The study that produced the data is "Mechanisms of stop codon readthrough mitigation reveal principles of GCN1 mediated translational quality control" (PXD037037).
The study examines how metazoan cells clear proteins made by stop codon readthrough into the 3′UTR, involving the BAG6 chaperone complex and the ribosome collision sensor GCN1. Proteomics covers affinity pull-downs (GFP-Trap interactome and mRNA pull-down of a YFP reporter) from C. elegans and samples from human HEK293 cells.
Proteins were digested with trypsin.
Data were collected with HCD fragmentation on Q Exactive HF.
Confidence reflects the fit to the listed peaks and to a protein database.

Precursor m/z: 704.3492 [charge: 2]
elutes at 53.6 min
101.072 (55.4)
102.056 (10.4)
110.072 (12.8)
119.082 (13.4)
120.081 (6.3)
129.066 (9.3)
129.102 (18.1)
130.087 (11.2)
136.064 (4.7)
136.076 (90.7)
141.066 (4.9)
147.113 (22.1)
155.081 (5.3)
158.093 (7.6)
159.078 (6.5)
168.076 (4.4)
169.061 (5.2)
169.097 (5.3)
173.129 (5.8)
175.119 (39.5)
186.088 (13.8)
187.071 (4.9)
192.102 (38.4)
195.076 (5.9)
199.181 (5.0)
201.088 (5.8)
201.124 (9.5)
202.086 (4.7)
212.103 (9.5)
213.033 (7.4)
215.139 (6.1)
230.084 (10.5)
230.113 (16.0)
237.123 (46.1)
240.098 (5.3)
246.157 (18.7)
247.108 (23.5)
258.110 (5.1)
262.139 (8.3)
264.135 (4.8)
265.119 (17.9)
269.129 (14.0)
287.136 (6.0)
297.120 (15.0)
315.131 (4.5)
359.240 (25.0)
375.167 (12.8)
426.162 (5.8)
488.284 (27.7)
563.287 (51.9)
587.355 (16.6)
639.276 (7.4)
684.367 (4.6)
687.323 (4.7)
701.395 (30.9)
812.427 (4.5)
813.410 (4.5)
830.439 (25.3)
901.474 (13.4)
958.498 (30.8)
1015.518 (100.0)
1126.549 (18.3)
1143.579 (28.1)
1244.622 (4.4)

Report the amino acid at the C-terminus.
The residue is arginine (R).

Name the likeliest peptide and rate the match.
YTQGGAENVELAR (0.99)

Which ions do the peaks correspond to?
{"101.072": "imm. Q", "102.056": "imm. E", "129.066": "internal GA", "136.076": "imm. Y", "158.093": "y1-NH3", "175.119": "y1", "186.088": "internal QG", "201.088": "internal AE", "212.103": "internal TQ-H2O", "230.113": "internal TQ", "237.123": "a2", "240.098": "internal GAE-H2O", "246.157": "y2", "247.108": "b2-H2O", "258.110": "internal GAE", "265.119": "b2", "287.136": "internal TQG", "297.120": "internal AEN-H2O", "315.131": "internal AEN", "359.240": "y3", "375.167": "b3-H2O", "488.284": "y4", "563.287": "y11-H2O 2+", "587.355": "y5", "684.367": "y6-NH3", "701.395": "y6", "812.427": "y7-H2O", "813.410": "y7-NH3", "830.439": "y7", "901.474": "y8", "958.498": "y9", "1015.518": "y10", "1126.549": "y11-NH3", "1143.579": "y11", "1244.622": "y12"}

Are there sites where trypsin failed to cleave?
None were missed.

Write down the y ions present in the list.
y1, y2, y3, y4, y5, y6, y7, y8, y9, y10, y11 and y12.

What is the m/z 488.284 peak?
m/z 488.284 is y4: the last 4 residues (ELAR), charge 1+.

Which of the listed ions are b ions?
b2.